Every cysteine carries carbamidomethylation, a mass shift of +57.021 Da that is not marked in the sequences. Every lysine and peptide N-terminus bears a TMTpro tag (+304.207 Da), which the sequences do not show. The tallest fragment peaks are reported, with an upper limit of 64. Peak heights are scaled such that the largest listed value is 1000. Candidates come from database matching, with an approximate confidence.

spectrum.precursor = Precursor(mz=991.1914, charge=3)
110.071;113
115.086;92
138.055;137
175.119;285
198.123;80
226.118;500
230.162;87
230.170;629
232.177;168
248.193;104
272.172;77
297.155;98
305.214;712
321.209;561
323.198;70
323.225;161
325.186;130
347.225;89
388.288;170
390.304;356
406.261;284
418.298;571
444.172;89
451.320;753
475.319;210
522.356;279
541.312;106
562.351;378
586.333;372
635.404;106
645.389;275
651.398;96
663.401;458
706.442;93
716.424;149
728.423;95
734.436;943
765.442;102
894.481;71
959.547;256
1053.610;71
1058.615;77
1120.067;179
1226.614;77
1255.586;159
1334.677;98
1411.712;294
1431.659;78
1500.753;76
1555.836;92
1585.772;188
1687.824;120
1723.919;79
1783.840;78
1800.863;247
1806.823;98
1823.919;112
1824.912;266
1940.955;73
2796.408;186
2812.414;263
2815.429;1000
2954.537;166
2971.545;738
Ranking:
- LGSTAPQVLNTSSPAQQAENEAK + a sodium ion in place of a proton (+21.982 Da) (site open), probability 0.90
From protein: NSFL1 cofactor p47 (Nsfl1c, Q9CZ44)
Residues: 260-282
Measured neutral mass: 2970.552 Da
Ions assigned: y1 (451.320) | y2 (522.356) | y3 (651.398) | y4 (765.442) | y10 (1411.712) | y12 (1585.772) | y14 (1800.863) | b1 (418.298) | b2 (475.319) | b3 (562.351) | b4 (663.401) | b5 (734.436) | b7 (959.547) | b8 (1058.615) | y14-NH3 (1783.840) | b4-H2O (645.389) | b5-H2O (716.424) | a1 (390.304) | a4 (635.404) | a5 (706.442) | precursor (2971.545) | internal APQ (297.155) | internal PQV (325.186) | cleaved tag (305.214)

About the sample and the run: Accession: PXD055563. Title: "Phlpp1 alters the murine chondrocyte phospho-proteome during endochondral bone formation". Organism(s): Mus musculus. The sample: material: chondrocytes; extract: total protein (unenriched); fraction: 04. Enzyme used for proteolysis: trypsin. The measurements were made on Orbitrap Fusion Lumos.